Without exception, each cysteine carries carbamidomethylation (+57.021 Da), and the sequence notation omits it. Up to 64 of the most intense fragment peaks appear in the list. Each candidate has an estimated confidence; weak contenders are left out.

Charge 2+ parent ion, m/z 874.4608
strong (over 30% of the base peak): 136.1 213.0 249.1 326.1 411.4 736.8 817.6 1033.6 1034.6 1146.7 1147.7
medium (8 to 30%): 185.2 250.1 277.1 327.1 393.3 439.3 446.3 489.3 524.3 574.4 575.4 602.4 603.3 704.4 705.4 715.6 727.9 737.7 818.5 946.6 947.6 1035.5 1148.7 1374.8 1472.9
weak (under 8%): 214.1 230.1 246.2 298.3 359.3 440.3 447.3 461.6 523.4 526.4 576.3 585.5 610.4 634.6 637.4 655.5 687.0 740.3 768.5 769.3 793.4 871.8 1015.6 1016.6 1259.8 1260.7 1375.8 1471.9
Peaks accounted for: 246.2 (y2 +AR), 359.3 (y3 +L), 446.3 (y4 +S), 575.4 (y5 +E), 704.4 (y6 +E), 817.6 (y7 +L), 946.6 (y8 +E), 1033.6 (y9 +S), 1146.7 (y10 +L), 1259.8 (y11 +L), 1374.8 (y12 +D), 1471.9 (y13 +P), 736.8 (y13++), 277.1 (b2 +YL), 489.3 (b4 +PD), 602.4 (b5 +L), 715.6 (b6 +L), 1015.6 (y9-H2O), 249.1 (a2), 574.4 (a5), 576.3 (y5 isotope), 705.4 (y6 isotope), 818.5 (y7 isotope), 1260.7 (y11 isotope), 1375.8 (y12 isotope)
ID: YLPDLLSELEESLAR
Est. probability: 99%
Modified residues: none; Formula: C78H126N18O27; Theoretical neutral mass: 1746.9040 Da; Error: +1.8 ppm; Matched intensity: 47%; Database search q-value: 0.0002; Measured neutral mass: 1746.907 Da; Stretches of unproven order: Y1-L2, A14-R15

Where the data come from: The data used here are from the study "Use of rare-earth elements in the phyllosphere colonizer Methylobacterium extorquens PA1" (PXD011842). Taxon: Methylorubrum extorquens PA1. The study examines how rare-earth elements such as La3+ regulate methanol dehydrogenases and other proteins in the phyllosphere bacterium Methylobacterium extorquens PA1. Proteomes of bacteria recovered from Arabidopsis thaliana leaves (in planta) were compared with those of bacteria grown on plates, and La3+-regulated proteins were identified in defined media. Recorded for this sample: strain: PA1; material: bacterial cells. The proteins were cleaved with trypsin. Acquired on Orbitrap Fusion with HCD. Fragment masses are of low resolution, good to about 0.5 m/z.